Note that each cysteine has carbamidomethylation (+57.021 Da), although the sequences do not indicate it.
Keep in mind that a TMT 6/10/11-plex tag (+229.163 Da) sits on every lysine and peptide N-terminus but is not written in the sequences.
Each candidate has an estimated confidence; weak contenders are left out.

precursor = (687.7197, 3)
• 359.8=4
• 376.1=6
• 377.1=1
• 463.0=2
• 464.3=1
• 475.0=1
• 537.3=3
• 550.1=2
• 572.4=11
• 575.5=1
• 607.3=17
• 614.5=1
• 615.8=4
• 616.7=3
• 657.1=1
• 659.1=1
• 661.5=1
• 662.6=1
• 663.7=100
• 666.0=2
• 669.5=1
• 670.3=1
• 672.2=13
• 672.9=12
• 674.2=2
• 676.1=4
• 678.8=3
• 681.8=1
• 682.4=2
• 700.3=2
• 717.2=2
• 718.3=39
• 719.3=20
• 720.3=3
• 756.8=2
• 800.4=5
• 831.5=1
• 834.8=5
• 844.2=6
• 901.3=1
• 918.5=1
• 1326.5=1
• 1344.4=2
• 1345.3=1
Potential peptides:
1. QQEVVMAGASLPASSK [secure, 99%]
Theoretical neutral mass: 2060.1342 Da
Mass error: +1.5 ppm
Intensity explained: 75%
Protein's organism: Mus musculus
Observed mass: 2060.137 Da
Annotated peaks:
• 359.8=4 y5++
• 376.1=6 y1
• 377.1=1 y1 iso1
• 463.0=2 y2
• 464.3=1 n/a
• 475.0=1 n/a
• 537.3=3 n/a
• 550.1=2 n/a
• 572.4=11 b9++
• 575.5=1 n/a
• 607.3=17 b10-H2O++ or b10-NH3++
• 614.5=1 n/a
• 615.8=4 n/a
• 616.7=3 n/a
• 657.1=1 n/a
• 659.1=1 n/a
• 661.5=1 n/a
• 662.6=1 n/a
• 663.7=100 b11-H2O++
• 666.0=2 n/a
• 669.5=1 n/a
• 670.3=1 n/a
• 672.2=13 b11++
• 672.9=12 n/a
• 674.2=2 n/a
• 676.1=4 n/a
• 678.8=3 n/a
• 681.8=1 n/a
• 682.4=2 n/a
• 700.3=2 n/a
• 717.2=2 n/a
• 718.3=39 y5
• 719.3=20 y5 iso1
• 720.3=3 n/a
• 756.8=2 b13++
• 800.4=5 b14++
• 831.5=1 n/a
• 834.8=5 n/a
• 844.2=6 n/a
• 901.3=1 n/a
• 918.5=1 n/a
• 1326.5=1 n/a
• 1344.4=2 n/a
• 1345.3=1 n/a

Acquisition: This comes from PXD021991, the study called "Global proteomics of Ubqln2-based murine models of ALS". The study's record names Homo sapiens and Mus musculus. Sample details: material: hippocampus; tmt channels: Ubqln2 knockout and wild type littermates mixed; method: TMT10-plex SPS-MS3, Orbitrap Fusion; fraction: 6. Protease: trypsin. Fragmentation used: CID. Fragment tolerance: 0.5 m/z.